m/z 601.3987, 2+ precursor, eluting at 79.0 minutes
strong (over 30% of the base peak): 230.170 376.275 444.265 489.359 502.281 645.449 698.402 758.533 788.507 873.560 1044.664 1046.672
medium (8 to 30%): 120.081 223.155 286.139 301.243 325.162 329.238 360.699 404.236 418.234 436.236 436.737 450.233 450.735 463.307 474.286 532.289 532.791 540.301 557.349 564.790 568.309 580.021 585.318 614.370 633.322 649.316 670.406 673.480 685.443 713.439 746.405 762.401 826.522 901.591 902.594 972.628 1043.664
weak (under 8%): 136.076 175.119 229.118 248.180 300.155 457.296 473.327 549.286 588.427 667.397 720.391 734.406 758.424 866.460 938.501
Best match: [TMT6plex]-VDIGVLK[TMT6plex] (almost certain)
PTMs: a TMT 6/10/11-plex tag on the N-terminus and a TMT 6/10/11-plex tag on K7 | Monoisotopic mass: 1200.7848 Da | Share of listed intensity explained: 43% | Bonds covered: 6 of 6 | Measured neutral mass: 1200.783 Da | Residues the ladder does not order: none
Labelled peaks: {"y1": 376.275, "y2": 489.359, "y3": 588.427, "y4": 645.449, "y5": 758.533, "y6": 873.560, "b1": 329.238, "b2": 444.265, "b3": 557.349, "b4": 614.370, "b5": 713.439, "b6": 826.522, "a1": 301.243, "a5": 685.443, "DIG internal": 286.139, "whole tag": 230.170}
Probably mixed in: [TMT6plex]-SGQM[Oxidation]LHIDALIK[TMT6plex], 3+, precursor 600.69. Ions: b3 502.281, b4 649.316, y4 673.480, b5 762.401, y5 788.507, y6 901.591

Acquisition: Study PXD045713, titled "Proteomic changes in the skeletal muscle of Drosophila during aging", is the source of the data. The specimen is from Drosophila melanogaster. Recorded for this sample: run type: fraction series; strain: w1118; material: thorax (skeletal muscle), male; mixed conditions: age 1 week and 8 weeks; fraction: 1. The proteins were cleaved with trypsin. The peptide ions were fragmented by HCD; the mass spectrometer was Orbitrap Fusion.